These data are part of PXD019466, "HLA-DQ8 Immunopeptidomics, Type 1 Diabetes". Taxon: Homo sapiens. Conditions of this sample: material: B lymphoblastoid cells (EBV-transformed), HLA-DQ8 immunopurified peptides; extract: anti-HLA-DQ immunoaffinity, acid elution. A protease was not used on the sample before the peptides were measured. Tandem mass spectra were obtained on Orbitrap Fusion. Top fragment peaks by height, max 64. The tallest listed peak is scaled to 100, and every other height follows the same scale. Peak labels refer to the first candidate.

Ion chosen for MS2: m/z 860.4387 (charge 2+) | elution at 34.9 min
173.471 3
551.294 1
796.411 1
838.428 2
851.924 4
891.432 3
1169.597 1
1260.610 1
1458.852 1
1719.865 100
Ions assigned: 551.29 -> y(4)+, 891.43 -> y(8)+, 1169.60 -> b(11)+, 1260.61 -> y(11)-NH3+, 851.92 -> prec-NH3++, 1719.87 -> prec+
Proposed peptide: TELVETRPAGDRTFQ
Chance of being right: 0.60
Observed mass: 1718.863 Da